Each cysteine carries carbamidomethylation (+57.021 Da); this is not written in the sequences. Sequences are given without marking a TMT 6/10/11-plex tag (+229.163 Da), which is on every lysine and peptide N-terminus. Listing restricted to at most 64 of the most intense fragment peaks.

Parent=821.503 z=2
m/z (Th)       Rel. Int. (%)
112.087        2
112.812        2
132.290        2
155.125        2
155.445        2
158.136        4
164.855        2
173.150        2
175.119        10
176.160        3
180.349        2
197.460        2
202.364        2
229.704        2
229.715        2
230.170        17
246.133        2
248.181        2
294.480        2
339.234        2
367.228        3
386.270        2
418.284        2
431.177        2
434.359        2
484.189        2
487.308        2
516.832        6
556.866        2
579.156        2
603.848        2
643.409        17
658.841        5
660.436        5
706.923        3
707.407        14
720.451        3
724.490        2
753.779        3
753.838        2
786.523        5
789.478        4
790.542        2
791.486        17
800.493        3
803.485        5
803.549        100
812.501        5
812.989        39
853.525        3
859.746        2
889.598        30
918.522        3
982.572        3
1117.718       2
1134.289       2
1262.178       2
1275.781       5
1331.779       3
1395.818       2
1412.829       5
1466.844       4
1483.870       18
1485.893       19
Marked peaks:
m/z 175.119: y1+
m/z 660.436: y3+
m/z 789.478: y4+
m/z 918.522: y5+
m/z 1275.781: y6+
m/z 367.228: b1+
m/z 724.490: b2+
m/z 853.525: b3+
m/z 982.572: b4+
m/z 643.409: y3-NH3+
m/z 339.234: a1+
m/z 812.501: parent-H2O++
m/z 812.989: parent-NH3++
m/z 112.087: immonium R-NH3
m/z 230.170: whole tag
Candidate: HKEEQKR
Reliability: very high
Molecular formula: C63[13C]12H127N18[15N]3O19; Calculated monoisotopic mass: 1640.9931 Da; Explained intensity: 28%; Backbone bonds with an ion: 5 of 6; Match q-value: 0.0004; Stretches of unproven order: Q5-K6

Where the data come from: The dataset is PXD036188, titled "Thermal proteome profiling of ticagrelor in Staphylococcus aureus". Sample source (organism): Staphylococcus aureus. Recorded for this sample: tmt mix: ticagrelor doses and temperatures (2D thermal proteome profiling). Proteins were proteolysed with trypsin. Run on Q Exactive.